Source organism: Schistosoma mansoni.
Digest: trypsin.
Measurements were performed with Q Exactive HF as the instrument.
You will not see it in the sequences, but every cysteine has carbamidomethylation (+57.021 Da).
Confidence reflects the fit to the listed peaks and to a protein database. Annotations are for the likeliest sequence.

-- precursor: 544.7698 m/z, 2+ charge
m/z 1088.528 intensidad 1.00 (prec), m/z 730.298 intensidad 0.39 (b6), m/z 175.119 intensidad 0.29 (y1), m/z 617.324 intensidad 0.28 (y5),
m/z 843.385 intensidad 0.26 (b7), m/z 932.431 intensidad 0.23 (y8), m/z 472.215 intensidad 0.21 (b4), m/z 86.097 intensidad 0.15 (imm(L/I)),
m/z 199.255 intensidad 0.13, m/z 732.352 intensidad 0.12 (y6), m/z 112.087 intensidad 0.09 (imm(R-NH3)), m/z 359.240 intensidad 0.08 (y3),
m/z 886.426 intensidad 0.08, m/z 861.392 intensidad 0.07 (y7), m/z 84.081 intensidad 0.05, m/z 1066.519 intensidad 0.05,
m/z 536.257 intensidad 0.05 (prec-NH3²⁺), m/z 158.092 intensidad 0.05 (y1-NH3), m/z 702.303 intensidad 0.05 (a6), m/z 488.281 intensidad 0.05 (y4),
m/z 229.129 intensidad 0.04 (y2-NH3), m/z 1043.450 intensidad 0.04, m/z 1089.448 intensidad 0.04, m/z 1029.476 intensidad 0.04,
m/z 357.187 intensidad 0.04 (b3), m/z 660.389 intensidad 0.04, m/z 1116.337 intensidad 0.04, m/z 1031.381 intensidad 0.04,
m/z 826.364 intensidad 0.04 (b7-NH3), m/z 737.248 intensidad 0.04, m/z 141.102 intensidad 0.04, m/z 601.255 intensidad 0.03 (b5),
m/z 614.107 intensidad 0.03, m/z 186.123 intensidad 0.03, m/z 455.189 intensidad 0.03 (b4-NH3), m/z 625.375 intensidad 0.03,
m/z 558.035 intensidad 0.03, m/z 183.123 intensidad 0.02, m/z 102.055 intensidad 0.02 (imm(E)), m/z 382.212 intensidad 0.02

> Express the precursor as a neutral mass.
The value is 1087.525 Da, the product of (m/z − 1.00728) and 2.

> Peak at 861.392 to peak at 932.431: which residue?
The observed gap, 71.039, agrees with the residue mass of alanine (A), 71.037.

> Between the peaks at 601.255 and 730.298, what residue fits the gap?
It works out to 129.043, which fits glutamate (E) (residue mass 129.043).

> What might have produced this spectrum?
RAEDEELAR - confident, 99%

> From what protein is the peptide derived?
ANK_REP_REGION domain-containing protein (A0A3Q0KJ74), residues 668 to 676.

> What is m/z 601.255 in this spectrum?
It is b5 at m/z 601.255: the first 5 residues (RAEDE), charge 1+.

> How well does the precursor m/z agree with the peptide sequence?
theoretical_mz=544.7702; error=-0.7 ppm.

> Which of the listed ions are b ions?
b3, b4, b5, b6 and b7.